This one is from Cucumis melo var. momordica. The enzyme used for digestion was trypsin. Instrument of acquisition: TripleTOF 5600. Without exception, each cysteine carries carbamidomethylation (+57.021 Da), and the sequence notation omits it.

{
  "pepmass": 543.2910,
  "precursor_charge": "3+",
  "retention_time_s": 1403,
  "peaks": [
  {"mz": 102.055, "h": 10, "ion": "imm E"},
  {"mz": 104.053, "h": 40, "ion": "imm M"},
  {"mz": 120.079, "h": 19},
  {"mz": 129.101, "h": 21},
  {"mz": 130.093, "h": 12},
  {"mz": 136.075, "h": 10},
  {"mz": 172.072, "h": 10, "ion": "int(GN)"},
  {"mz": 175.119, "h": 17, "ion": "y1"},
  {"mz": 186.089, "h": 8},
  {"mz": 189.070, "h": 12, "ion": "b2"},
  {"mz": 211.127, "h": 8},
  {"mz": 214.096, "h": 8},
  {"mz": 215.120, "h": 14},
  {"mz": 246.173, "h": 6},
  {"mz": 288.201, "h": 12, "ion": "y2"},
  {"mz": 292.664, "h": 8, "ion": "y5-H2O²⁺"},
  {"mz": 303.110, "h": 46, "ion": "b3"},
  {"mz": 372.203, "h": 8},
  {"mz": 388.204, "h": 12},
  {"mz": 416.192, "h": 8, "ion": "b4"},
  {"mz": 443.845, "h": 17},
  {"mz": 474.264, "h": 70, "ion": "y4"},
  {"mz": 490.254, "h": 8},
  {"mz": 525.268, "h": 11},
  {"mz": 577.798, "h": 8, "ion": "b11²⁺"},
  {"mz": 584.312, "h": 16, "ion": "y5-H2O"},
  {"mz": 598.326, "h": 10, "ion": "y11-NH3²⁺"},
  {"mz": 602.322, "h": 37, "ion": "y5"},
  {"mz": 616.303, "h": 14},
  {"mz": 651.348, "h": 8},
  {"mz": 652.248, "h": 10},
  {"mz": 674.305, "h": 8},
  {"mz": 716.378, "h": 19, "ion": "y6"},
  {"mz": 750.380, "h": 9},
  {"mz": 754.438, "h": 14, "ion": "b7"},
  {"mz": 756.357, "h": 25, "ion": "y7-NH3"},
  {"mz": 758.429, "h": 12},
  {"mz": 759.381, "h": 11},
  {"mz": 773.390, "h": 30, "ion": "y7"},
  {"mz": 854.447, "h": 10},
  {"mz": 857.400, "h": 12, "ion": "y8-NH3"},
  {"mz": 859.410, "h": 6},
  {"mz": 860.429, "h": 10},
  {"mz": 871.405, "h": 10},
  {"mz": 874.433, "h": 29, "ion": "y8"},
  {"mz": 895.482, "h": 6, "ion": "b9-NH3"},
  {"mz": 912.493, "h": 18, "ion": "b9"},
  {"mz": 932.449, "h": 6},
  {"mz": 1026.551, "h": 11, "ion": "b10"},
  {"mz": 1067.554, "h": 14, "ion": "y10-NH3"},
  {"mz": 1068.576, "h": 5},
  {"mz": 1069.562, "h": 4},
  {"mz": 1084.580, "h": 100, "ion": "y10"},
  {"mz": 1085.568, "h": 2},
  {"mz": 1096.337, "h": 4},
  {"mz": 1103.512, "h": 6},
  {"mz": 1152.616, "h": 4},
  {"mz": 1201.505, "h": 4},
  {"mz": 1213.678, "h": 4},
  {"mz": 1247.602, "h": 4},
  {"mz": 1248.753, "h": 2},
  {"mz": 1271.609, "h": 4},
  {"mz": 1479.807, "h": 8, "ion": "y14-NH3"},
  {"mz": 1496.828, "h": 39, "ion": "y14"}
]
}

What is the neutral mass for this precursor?
That works out to 1626.851 Da: (m/z − 1.00728) × 3.

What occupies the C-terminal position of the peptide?
Arginine, symbol R.

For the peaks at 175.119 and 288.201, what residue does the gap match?
Measured gap 113.082 versus residue mass 113.084: a match to leucine or isoleucine (L/I).

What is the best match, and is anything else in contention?
MGNIKPLTGNQGEIR (almost certain, 99%)

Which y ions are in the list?
y1, y2, y4, y5, y6, y7, y8, y10 and y14.

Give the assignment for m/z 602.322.
Identity of m/z 602.322: y5 - the last 5 residues (QGEIR), charge 1+.